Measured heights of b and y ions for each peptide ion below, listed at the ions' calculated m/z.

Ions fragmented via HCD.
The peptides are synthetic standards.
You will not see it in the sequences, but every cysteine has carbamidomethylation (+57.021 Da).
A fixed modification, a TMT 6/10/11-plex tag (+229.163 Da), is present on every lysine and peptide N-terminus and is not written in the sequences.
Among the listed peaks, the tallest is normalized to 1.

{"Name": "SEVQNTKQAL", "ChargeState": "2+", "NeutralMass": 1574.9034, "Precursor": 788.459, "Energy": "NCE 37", "mz": [132.102,317.202,331.198,446.245,545.313,623.364,673.372,687.393,688.456,722.912,787.415,789.503,888.462,903.546,1031.605,1130.673,1245.720,1259.716], "intensity": [0.03,0.37,0.02,1.00,0.46,0.70,0.68,0.96,0.27,0.60,0.27,0.20,0.14,0.21,0.21,0.15,0.02,0.10], "ann": ["y1","b1","y3","b2","b3","b7²⁺","b4","b8²⁺","y4","b9²⁺","b5","y5","b6","y6","y7","y8","b7","y9"]}

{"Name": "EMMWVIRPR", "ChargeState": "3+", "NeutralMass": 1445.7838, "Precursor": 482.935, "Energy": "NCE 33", "mz": [175.119,214.640,271.182,272.172,320.716,359.213,413.756,428.273,479.276,490.253,541.357,544.796,588.317,621.294,636.843,640.425,807.373,826.505,906.442,957.545,1019.526,1088.586], "intensity": [0.20,0.03,0.11,0.29,0.12,0.23,0.09,0.08,0.09,0.55,0.25,0.26,0.14,1.00,0.17,0.14,0.39,0.05,0.11,0.02,0.02,0.01], "ann": ["y1","y3²⁺","y4²⁺","y2","y5²⁺","b1","y6²⁺","y3","y7²⁺","b2","y4","y8²⁺","b7²⁺","b3","b8²⁺","y5","b4","y6","b5","y7","b6","y8"]}

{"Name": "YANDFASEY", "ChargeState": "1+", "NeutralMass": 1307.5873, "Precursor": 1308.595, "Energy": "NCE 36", "mz": [393.234,464.271,578.314,693.341,840.409,911.446,998.478,1127.521], "intensity": [0.46,0.24,0.18,1.00,0.17,0.08,0.03,0.02], "ann": ["b1","b2","b3","b4","b5","b6","b7","b8"]}

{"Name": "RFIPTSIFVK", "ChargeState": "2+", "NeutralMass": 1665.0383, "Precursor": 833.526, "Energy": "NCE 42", "mz": [376.276,386.271,422.766,466.282,475.344,522.824,533.340,622.413,646.424,735.497,923.576,931.556,1020.629,1044.640,1133.713,1191.709,1290.777], "intensity": [1.00,0.64,0.04,0.10,0.33,0.04,0.22,0.37,0.09,0.05,0.04,0.07,0.35,0.04,0.05,0.05,0.07], "ann": ["y1","b1","b5²⁺","b6²⁺","y2","b7²⁺","b2","y3","b3","y4","y6","b6","y7","b7","y8","b8","b9"]}

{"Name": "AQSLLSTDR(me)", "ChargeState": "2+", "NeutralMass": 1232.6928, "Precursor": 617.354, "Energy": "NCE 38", "mz": [189.135,301.207,304.162,405.209,429.266,492.241,516.298,605.325,629.382,718.409,742.466,805.441,829.498,930.546,933.500,1045.573], "intensity": [1.00,0.27,0.04,0.03,0.18,0.06,0.24,0.07,0.36,0.05,0.21,0.10,0.09,0.02,0.09,0.20], "ann": ["y1","b1","y2","y3","b2","y4","b3","y5","b4","y6","b5","y7","b6","b7","y8","b8"]}

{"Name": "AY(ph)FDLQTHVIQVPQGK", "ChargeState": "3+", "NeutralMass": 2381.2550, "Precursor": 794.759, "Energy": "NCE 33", "mz": [329.708,376.276,433.297,561.356,617.877,643.294,658.409,692.829,749.371,757.477,788.972,806.332,813.400,862.934,885.536,919.416,998.620,1047.475,1097.688,1148.523], "intensity": [0.04,0.03,0.07,0.03,0.02,0.45,1.00,0.39,0.26,0.15,0.01,0.11,0.38,0.17,0.11,0.03,0.16,0.06,0.05,0.03], "ann": ["y4²⁺","y1","y2","y3","y9²⁺","b8²⁺","y4","b9²⁺","b10²⁺","y5","y12²⁺","b4","b11²⁺","b12²⁺","y6","b5","y7","b6","y8","b7"]}

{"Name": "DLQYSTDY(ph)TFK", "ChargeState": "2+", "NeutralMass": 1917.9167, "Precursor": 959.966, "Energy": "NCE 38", "mz": [345.197,376.276,458.281,523.344,586.340,624.392,749.403,836.435,867.422,937.483,982.448,1052.510,1083.496,1170.528,1295.539,1333.591,1396.587,1543.656,1574.734], "intensity": [1.00,0.56,0.44,0.24,0.68,0.15,0.22,0.10,0.16,0.05,0.05,0.18,0.05,0.09,0.03,0.07,0.02,0.01,0.02], "ann": ["b1","y1","b2","y2","b3","y3","b4","b5","y4","b6","y5","b7","y6","y7","b8","y8","b9","b10","y10"]}

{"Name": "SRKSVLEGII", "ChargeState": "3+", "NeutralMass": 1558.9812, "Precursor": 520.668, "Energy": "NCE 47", "mz": [132.102,237.155,245.186,317.202,415.784,459.300,473.303,508.834,544.350,565.377,622.400,629.898,643.403,658.409,1016.662,1258.788,1315.810], "intensity": [0.67,0.05,0.06,0.08,0.08,0.26,0.16,0.55,0.06,0.46,0.13,1.00,0.02,0.62,0.03,0.03,0.02], "ann": ["y1","b2²⁺","y2","b1","b3²⁺","b4²⁺","b2","b5²⁺","y8²⁺","b6²⁺","y9²⁺","b7²⁺","y6","b8²⁺","b5","b7","b8"]}

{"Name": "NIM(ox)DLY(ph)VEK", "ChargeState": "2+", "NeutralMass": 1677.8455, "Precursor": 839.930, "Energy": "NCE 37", "mz": [344.213,376.276,457.297,505.318,604.387,719.360,832.444,847.416,960.500,1075.527,1222.563,1303.584], "intensity": [1.00,0.66,0.49,0.32,0.19,0.15,0.10,0.12,0.24,0.12,0.02,0.02], "ann": ["b1","y1","b2","y2","y3","b4","b5","y4","y5","y6","y7","b8"]}

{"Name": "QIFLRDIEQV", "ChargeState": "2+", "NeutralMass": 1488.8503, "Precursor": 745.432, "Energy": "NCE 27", "mz": [246.145,358.229,444.287,471.313,501.800,558.342,618.381,622.864,686.893,731.465,759.400,872.484,1002.593,1019.552,1115.677,1132.636,1244.720], "intensity": [0.12,0.34,0.07,0.18,0.50,0.08,0.08,0.76,1.00,0.13,0.05,0.06,0.04,0.17,0.05,0.26,0.12], "ann": ["y2","b1","b5²⁺","b2","b6²⁺","b7²⁺","b3","b8²⁺","b9²⁺","b4","y6","y7","b6","y8","b7","y9","b8"]}

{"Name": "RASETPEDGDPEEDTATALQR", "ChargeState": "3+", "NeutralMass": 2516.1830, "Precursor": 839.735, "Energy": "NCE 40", "mz": [175.119,303.178,337.195,386.271,387.719,416.262,436.245,487.299,500.767,558.280,586.791,588.346,644.304,659.383,673.383,760.431,774.431,821.873,875.458,879.387,1000.526,1004.501,1115.553,1133.543,1230.596,1287.601], "intensity": [0.42,0.05,0.18,0.08,0.14,0.07,0.05,0.13,0.25,0.66,0.11,0.21,1.00,0.22,0.18,0.54,0.12,0.04,0.38,0.08,0.06,0.46,0.34,0.26,0.78,0.32], "ann": ["y1","y2","b4²⁺","b1","b5²⁺","y3","b6²⁺","y4","b7²⁺","b8²⁺","b9²⁺","y5","b10²⁺","y6","b4","y7","b5","b13²⁺","y8","b14²⁺","b7","y9","b8","y10","y11","b10"]}

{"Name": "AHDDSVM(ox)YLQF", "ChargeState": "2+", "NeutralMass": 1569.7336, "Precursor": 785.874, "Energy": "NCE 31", "mz": [166.086,294.145,301.207,378.180,427.714,438.266,501.232,553.293,582.763,639.305,668.320,755.352,854.421,1001.456,1164.519,1277.603], "intensity": [0.03,0.03,0.01,0.07,0.14,0.01,1.00,0.04,0.22,0.02,0.07,0.10,0.19,0.19,0.12,0.09], "ann": ["y1","y2","b1","b5²⁺","b6²⁺","b2","b7²⁺","b3","b8²⁺","b9²⁺","b4","b5","b6","b7","b8","b9"]}